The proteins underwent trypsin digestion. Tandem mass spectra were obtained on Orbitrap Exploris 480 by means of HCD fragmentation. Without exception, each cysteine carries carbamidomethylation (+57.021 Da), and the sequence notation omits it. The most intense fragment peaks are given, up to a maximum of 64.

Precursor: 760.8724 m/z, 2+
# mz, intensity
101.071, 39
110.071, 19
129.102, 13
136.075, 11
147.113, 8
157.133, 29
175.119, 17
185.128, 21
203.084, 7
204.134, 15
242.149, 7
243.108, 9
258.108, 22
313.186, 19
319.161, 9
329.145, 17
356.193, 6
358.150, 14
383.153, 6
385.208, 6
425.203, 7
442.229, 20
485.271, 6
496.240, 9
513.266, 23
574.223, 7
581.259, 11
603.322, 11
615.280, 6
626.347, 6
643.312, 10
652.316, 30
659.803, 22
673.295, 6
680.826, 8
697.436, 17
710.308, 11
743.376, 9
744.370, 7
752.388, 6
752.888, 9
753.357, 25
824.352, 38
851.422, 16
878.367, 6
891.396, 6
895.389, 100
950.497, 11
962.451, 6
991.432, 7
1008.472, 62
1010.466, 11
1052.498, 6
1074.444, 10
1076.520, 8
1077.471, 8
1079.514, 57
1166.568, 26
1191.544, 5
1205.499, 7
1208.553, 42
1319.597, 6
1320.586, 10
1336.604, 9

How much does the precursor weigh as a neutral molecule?
(m/z − 1.00728) × 2 = 1519.730 Da.

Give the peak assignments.
101.071 [imm. Q], 136.075 [imm. Y], 157.133 [a2], 175.119 [y1], 185.128 [b2], 242.149 [LQ internal], 258.108 [QE internal], 313.186 [b3], 329.145 [QEA internal], 385.208 [EAIA internal], 425.203 [b4-NH3], 442.229 [b4], 485.271 [a5], 496.240 [b5-NH3], 513.266 [b5], 626.347 [b6], 659.803 [y11-H2O²⁺], 710.308 [y5], 824.352 [y6], 878.367 [y7-NH3], 895.389 [y7], 1008.472 [y8], 1079.514 [y9], 1208.553 [y10], 1336.604 [y11]

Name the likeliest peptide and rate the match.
{"ALQEAIANENYER": 0.99}